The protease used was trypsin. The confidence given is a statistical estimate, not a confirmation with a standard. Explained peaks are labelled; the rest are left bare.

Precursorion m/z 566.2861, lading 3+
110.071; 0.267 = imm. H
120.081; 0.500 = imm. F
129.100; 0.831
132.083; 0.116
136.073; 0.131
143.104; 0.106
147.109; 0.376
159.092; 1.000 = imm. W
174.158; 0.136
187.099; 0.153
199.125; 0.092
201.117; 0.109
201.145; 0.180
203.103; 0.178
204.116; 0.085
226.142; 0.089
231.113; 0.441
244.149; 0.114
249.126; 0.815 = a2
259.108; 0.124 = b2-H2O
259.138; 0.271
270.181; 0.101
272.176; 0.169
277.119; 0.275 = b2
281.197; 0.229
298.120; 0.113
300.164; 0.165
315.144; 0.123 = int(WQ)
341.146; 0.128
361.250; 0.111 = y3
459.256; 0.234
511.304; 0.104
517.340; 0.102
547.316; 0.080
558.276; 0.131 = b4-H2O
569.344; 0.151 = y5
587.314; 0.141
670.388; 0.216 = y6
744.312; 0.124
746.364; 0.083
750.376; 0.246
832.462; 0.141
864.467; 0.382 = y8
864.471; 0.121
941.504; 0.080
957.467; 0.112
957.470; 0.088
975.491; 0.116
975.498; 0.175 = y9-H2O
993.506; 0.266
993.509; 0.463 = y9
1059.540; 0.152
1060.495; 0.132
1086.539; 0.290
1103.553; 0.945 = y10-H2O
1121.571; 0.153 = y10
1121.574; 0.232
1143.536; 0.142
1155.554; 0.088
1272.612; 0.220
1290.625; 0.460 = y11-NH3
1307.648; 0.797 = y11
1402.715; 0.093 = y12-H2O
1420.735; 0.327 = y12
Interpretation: EFLWQEGHTAHLTK (0.99)
Modifications: none; Elemental formula: C78H113N21O22; Calculated monoisotopic mass: 1695.8369 Da; Explained intensity: 50%; Bond coverage: 8 of 13; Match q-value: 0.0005; Precursor neutral mass: 1695.836 Da